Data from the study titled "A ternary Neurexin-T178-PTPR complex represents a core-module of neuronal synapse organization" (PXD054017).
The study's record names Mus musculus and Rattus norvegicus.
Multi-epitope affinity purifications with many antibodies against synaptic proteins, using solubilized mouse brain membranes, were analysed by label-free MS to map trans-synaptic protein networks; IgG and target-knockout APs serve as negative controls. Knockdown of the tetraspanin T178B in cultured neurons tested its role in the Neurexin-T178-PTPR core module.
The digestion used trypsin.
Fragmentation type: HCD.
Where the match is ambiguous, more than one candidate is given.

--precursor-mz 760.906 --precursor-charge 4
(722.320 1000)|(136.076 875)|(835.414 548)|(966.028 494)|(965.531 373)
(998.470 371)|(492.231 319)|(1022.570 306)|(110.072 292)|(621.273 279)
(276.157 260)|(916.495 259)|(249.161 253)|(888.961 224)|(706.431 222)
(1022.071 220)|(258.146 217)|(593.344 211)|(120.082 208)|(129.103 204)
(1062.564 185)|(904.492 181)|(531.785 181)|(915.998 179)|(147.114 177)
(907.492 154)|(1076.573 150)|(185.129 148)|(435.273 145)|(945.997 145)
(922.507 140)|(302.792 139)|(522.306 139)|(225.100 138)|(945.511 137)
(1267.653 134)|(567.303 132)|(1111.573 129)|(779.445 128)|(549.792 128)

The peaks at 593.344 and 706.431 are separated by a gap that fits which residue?
The gap is 113.087, which matches leucine or isoleucine (L/I), residue mass 113.084.

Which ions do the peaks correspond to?
110.072 imm(H)
129.103 y1-H2O
136.076 imm(Y)
147.114 y1
185.129 b2
225.100 int(HS)
258.146 y2-H2O
276.157 y2
435.273 b4
492.231 y4
522.306 b5
531.785 b11-H2O^2
567.303 b12-H2O^2
593.344 b6
621.273 y5
706.431 b7
722.320 y6
835.414 y7
888.961 y16^2
904.492 b9-H2O
915.998 b19^2
916.495 b19^2 isotope
922.507 b9
945.511 y17^2
965.531 b20^2
966.028 b20^2 isotope
998.470 y8
1022.071 b21^2
1022.570 b21^2 isotope
1062.564 b11-H2O
1111.573 y9
1267.653 y11

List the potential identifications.
1. LAIHSALESASAIAISHTGVLYITETDEK (0.99)

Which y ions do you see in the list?
y1, y2, y4, y5, y6, y7, y8, y9, y11, y16 and y17.

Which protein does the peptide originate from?
Teneurin-2 (Tenm2, Q9WTS5, Mus musculus), residues 1458 to 1486; it is shared, with other genes numbering 1.

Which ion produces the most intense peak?
m/z: 722.320 | Ion: y6 | Description: the last 6 residues (TETDEK), charge 1+